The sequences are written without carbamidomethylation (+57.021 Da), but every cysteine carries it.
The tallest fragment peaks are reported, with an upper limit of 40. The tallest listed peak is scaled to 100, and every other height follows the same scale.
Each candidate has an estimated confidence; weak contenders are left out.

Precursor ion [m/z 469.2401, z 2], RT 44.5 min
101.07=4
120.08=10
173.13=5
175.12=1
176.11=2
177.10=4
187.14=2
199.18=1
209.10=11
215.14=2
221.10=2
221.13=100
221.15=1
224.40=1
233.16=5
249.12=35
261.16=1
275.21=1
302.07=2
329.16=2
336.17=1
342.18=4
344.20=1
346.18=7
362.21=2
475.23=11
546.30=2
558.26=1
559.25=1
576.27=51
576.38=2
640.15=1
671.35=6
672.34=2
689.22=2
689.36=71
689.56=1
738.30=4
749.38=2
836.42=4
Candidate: TFLTENGR
Confidence: almost certain
Formula: C40H64N12O14 | Theoretical neutral mass: 936.4665 Da | Cleavages seen: 6 of 7 | Source protein: ABC transporter substrate-binding protein (BSQ49_11385, A0A3S6QRP2)
Peaks accounted for: 221.13: a2 | 689.36: y6 | 576.27: y5 | 249.12: b2 | 475.23: y4 | 120.08: imm. F | 346.18: y3 | 671.35: y6-H2O | 233.16: internal-FL-CO | 836.42: y7 | 362.21: b3 | 329.16: y3-NH3 | 215.14: internal-LT | 187.14: internal-LT-CO | 559.25: y5-NH3 | 175.12: y1 | 558.26: y5-H2O | 336.17: y6-H2O++ | 344.20: b3-H2O | 261.16: internal-FL

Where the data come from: The sample: organism: Liquorilactobacillus hordei; strain: TMW 1.1822; material: whole culture cells; treatment: none (single culture); time: 10 hour; medium: water kefir medium. Protein digestion was performed with trypsin. Peptides were fragmented with HCD and the spectra were recorded on Q Exactive HF.